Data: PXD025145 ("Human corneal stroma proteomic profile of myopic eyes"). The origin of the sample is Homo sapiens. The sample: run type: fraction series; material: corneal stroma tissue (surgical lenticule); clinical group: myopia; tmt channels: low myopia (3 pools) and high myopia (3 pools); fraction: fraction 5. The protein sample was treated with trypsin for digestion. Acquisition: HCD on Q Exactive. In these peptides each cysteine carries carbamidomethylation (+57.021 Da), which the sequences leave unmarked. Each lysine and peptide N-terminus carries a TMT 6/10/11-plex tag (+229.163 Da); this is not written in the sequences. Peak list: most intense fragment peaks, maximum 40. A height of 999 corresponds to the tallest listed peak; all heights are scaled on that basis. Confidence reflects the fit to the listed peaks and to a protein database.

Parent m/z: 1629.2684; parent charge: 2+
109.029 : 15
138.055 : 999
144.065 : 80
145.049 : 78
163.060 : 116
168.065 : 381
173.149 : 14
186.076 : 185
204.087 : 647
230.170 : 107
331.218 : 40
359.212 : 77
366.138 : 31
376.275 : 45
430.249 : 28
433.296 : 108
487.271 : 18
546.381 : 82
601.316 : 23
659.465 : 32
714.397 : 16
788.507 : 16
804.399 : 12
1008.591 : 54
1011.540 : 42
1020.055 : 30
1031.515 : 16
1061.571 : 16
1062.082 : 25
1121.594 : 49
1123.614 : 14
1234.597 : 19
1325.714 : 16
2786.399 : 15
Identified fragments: 138.055 [HexNAc fragment] | 144.065 [HexNAc fragment] | 168.065 [HexNAc-2H2O] | 186.076 [HexNAc-H2O] | 204.087 [HexNAc] | 230.170 [intact tag] | 331.218 [a1] | 359.212 [b1] | 366.138 [HexHexNAc] | 376.275 [y1] | 430.249 [b2] | 433.296 [y2] | 487.271 [b3] | 546.381 [y3] | 601.316 [b4] | 659.465 [y4] | 714.397 [b5] | 788.507 [y5] | 1008.591 [y7] | 1020.055 [Y0^2] | 1031.515 [b8] | 1121.594 [Y1^2] | 1123.614 [y8] | 1325.714 [y10]
Interpretation: EAGN[Glycan:HexNAc2Hex5]ITTDGYEILGK picked at isotope +2 [0.90]
Mods: an N-glycan of composition HexNAc2Hex5 on N4
Calculated monoisotopic mass: 3254.5217 Da
Matched intensity: 90%
Cleavages seen: 12 of 14
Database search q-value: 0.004
Taxon: Homo sapiens
Neutral mass: 3256.522 Da (M+2 peak)
Order not fixed by the main ion series: G9-Y10